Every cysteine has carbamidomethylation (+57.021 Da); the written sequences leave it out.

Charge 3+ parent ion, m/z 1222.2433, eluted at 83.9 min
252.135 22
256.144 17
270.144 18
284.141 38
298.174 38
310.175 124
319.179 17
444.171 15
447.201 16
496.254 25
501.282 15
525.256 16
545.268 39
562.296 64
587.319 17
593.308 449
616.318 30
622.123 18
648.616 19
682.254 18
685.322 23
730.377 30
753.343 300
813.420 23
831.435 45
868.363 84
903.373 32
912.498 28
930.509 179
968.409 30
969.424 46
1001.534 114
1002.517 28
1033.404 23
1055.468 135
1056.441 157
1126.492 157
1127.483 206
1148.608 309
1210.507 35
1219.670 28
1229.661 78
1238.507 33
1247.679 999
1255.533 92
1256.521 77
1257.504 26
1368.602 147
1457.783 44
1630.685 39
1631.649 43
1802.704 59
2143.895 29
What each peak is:
252.135,internal PAT-H2O
256.144,internal PW-CO
270.144,internal PAT
284.141,internal PW
298.174,internal PIS
310.175,y2
444.171,internal CPW
447.201,internal PWY
496.254,y3
501.282,b10^2
545.268,b5-NH3
562.296,b5
587.319,internal PATVAF
593.308,y4
730.377,b7
753.343,y5
813.420,b8-H2O
831.435,b8
868.363,y6
912.498,b9-H2O
930.509,b9
969.424,y7
1001.534,b10
1056.441,y8
1127.483,y9
1148.608,b11
1229.661,b12-H2O
1238.507,y10-H2O
1247.679,b12
1256.521,y10
1630.685,y13
1802.704,y15
2143.895,y19-CH4SO
Peptide candidates:
#1 KVGYNPATVAFVPISGFNGDNM(ox)LEASTN(deam)CPWYK (98%)
Chemical formula: C165H242N40O51S2; Error: +1.8 ppm; Intensity explained: 80%; Bond coverage: 18 of 32; From protein: Elongation factor 1-alpha (TEF, Q09069); Location: 179-211; Order taken from the database: K1-N5, P6-A7, P13-N18, G19-D20, N21-L23, Y32-K33

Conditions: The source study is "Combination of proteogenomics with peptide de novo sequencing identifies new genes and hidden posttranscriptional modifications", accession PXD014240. Sampled organism(s): Sordaria macrospora. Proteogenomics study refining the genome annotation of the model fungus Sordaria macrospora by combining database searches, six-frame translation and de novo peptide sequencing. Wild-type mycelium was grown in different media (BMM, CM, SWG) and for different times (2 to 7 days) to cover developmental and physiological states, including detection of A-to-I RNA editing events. Recorded for this sample: strain: R19027 (wild type); genotype: wild type; genome: PRJNA391581; material: mycelium; time: 7 days; medium: BMM liquid medium; method: trypsin digestion, pH 8. Protein digestion was performed with trypsin.